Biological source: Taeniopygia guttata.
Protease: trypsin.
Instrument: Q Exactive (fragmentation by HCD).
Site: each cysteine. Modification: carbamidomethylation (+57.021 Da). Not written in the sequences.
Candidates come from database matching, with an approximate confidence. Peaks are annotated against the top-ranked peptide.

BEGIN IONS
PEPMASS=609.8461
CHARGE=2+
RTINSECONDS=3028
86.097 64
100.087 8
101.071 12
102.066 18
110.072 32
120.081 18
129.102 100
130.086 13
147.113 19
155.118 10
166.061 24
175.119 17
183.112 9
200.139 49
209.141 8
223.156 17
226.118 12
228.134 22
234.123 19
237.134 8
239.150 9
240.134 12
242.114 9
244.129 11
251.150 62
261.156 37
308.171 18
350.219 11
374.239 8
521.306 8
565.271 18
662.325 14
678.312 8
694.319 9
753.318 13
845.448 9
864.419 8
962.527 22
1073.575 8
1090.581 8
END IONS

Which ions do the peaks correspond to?
86.097 [L/I immonium] | 101.071 [Q immonium] | 120.081 [F immonium] | 129.102 [y1-H2O] | 130.086 [y1-NH3] | 147.113 [y1] | 239.150 [b2-H2O] | 240.134 [b2-NH3] | 244.129 [y2-NH3] | 261.156 [y2] | 374.239 [y3] | 521.306 [y4] | 845.448 [b7] | 962.527 [y8] | 1090.581 [y9]

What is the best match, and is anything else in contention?
KQALEQFINK (99%)

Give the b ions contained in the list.
b7.

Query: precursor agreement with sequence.
The calculated m/z is 609.8457, so the error is +0.7 ppm.

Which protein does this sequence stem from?
Sorting nexin 3 (SNX3, A0A674H4D6), residues 119 to 128 (shared; other genes: 1).